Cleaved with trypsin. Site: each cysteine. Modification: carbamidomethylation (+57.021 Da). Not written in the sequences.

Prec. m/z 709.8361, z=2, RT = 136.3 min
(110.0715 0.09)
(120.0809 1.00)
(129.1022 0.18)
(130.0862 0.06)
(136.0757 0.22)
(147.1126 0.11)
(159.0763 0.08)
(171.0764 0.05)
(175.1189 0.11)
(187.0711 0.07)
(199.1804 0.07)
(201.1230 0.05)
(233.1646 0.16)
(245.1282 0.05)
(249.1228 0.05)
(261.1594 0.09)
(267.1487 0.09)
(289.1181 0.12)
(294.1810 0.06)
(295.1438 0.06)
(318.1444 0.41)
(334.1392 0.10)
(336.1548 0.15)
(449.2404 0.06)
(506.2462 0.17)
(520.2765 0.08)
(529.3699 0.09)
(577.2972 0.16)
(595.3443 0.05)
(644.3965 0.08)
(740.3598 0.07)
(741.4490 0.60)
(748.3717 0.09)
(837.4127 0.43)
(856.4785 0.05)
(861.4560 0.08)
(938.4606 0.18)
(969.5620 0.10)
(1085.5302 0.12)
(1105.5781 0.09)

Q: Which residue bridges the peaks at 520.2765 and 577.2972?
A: The spacing comes out at 57.0207. That corresponds to glycine (G), residue mass 57.0215.

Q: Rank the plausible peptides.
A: N[Deamidated]AFFTPYGPEFK - very high, 98%

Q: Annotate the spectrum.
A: immonium F at 120.0809; y1-H2O at 129.1022; y1-NH3 at 130.0862; immonium Y at 136.0757; y1 at 147.1126; a2 at 159.0763; b2 at 187.0711; int FT at 249.1228; int FF-CO at 267.1487; y2 at 294.1810; int FF at 295.1438; int PYG at 318.1444; b3 at 334.1392; y4 at 520.2765; y5 at 577.2972; y6 at 740.3598; y7 at 837.4127; y8 at 938.4606; y9 at 1085.5302

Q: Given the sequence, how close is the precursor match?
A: The calculated m/z equals 709.8350; accordingly, the error equals +1.6 ppm.

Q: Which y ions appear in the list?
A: y1, y2, y4, y5, y6, y7, y8 and y9.